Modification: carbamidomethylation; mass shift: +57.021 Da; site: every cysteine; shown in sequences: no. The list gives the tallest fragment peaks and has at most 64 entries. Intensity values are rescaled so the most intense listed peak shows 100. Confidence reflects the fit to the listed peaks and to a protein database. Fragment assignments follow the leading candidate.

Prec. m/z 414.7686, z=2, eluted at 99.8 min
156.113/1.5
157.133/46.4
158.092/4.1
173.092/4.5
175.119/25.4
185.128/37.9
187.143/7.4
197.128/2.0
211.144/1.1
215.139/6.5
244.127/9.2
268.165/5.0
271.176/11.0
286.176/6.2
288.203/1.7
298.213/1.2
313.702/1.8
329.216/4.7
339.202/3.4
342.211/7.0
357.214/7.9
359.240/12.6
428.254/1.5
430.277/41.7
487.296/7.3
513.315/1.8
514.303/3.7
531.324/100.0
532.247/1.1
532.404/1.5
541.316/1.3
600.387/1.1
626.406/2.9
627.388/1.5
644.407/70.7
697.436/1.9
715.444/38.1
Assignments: 531.324: y5 | 644.407: y6 | 157.133: a2 | 430.277: y4 | 715.444: y7 | 185.128: b2 | 175.119: y1 | 359.240: y3 | 271.176: y2-NH3 | 244.127: TAA internal | 357.214: AITA internal | 187.143: IT-CO internal | 342.211: y3-NH3 | 215.139: IT internal | 286.176: AIT internal | 268.165: AIT-H2O internal | 173.092: TA internal | 158.092: y1-NH3 | 514.303: y5-NH3 | 197.128: IT-H2O internal | 697.436: y7-H2O | 313.702: y6-H2O++ | 513.315: y5-H2O | 288.203: y2 | 298.213: b3
Proposed peptide: LAITAAIR
Probability: 99%
Monoisotopic mass: 827.5229 Da
Explained intensity: 94%
Cleavages seen: 7 of 7

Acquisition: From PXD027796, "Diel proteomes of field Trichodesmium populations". Recorded for this sample: organism: Trichodesmium; material: colonies of mixed morphology; setting: open ocean surface, subtropical Atlantic; extract: SDS protein extract, tryptic digest. Proteins were digested with trypsin. MS/MS acquired on Q Exactive HF.